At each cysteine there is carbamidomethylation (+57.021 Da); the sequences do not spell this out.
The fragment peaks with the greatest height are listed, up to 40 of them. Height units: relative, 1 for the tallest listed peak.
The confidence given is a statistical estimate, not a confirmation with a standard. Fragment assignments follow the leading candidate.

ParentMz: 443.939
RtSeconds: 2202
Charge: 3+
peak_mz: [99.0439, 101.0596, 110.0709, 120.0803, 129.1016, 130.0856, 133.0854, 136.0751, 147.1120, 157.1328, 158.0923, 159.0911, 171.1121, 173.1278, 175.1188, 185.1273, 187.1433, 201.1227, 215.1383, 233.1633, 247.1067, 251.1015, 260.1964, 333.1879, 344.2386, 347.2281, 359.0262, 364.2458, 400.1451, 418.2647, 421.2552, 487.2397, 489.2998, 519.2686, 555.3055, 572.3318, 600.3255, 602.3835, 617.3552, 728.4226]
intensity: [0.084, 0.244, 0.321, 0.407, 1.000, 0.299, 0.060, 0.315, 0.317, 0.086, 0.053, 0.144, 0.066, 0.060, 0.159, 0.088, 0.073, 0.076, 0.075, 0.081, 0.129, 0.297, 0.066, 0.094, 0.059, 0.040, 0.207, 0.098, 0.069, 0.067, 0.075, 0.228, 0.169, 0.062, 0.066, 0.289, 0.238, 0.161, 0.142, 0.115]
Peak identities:
ion	m/z
y1	147.1120
y2	260.1964
y3	347.2281
y4	418.2647
y5	489.2998
y6	602.3835
b4	487.2397
b5	600.3255
b6	728.4226
b7^2	421.2552
y1-H2O	129.1016
y1-NH3	130.0856
y4-NH3^2	201.1227
a5	572.3318
Putative peptide: RLGCIKIAASLK
Assignment confidence: 99%
Chemical formula: C58H108N18O15S
Cleavages seen: 8 of 11
Source protein: Ganglioside GM2 activator (GM2A, P17900)
Taxon: Homo sapiens
Neutral mass: 1328.795 Da

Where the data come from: Source species: Homo sapiens. Experimental condition: material: urine; method: MStern blot, Q Exactive, 75 min gradient, DDA. enzyme=trypsin. Acquired with HCD fragmentation.